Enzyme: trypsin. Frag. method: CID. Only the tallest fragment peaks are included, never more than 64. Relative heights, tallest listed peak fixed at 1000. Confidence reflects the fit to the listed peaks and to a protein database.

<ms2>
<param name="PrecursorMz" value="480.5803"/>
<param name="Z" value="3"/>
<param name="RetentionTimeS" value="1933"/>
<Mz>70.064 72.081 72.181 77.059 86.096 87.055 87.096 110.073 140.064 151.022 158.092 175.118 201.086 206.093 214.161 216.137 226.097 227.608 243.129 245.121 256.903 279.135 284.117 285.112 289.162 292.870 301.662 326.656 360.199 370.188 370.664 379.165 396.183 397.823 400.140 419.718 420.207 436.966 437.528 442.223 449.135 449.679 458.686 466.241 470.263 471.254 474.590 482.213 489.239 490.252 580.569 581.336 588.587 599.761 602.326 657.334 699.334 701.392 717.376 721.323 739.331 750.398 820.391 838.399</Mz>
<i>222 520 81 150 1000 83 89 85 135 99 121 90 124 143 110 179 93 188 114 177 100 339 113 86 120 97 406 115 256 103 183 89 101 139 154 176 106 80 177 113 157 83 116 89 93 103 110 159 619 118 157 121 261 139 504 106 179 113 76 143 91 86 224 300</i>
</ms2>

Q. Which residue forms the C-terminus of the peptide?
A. Residue: arginine (R).

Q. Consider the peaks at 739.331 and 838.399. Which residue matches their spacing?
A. A gap of 99.068 fits valine (V), residue mass 99.068.

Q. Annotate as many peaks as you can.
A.
72.081	imm V
86.096	imm L/I
87.055	imm N
110.073	imm H
158.092	y1-NH3
175.118	y1
201.086	internal EA
245.121	y4(2+)
289.162	y2
301.662	y5(2+)
326.656	b7(2+)
360.199	y3
466.241	b5
489.239	y4
602.326	y5
701.392	y6
721.323	b8-H2O
739.331	b8
820.391	b9-H2O
838.399	b9

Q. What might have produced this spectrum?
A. ASGHLAN[Deamidated]SVLEANR
Assignment confidence: 95%

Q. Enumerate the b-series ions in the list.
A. b5, b7, b8 and b9.